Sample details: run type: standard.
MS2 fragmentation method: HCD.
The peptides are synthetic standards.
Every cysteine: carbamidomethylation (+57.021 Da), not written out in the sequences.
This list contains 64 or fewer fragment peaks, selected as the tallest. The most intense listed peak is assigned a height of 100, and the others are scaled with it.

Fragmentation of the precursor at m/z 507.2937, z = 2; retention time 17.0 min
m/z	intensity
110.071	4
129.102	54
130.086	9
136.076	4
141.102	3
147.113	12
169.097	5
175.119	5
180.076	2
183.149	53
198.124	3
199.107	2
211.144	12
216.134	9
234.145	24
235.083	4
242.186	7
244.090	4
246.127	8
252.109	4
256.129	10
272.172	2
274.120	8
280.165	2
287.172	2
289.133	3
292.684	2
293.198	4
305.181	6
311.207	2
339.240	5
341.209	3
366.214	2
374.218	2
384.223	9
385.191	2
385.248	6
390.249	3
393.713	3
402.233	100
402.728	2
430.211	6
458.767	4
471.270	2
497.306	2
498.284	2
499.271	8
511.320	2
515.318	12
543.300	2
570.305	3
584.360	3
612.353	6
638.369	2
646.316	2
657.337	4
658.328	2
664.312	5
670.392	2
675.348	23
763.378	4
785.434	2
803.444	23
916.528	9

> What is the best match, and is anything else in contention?
PLKCIPASK
Confidence in the match: very strong

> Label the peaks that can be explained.
129.10: y1-H2O, 130.09: y1-NH3, 141.10: internal-PA-CO, 147.11: y1, 169.10: internal-PA, 183.15: a2, 211.14: b2, 216.13: y2-H2O, 234.15: y2, 242.19: internal-LK, 246.13: internal-CI-CO, 256.13: internal-PAS, 274.12: internal-CI, 287.17: y3-H2O, 289.13: internal-KC, 305.18: y3, 339.24: b3, 384.22: y4-H2O, 393.71: y7-NH3^2, 402.23: y4, 458.77: y8^2, 497.31: y5-H2O, 498.28: prec-H2O^2, 499.27: b4, 515.32: y5, 584.36: a5, 612.35: b5, 657.34: y6-H2O, 658.33: y6-NH3, 675.35: y6, 785.43: y7-H2O, 803.44: y7, 916.53: y8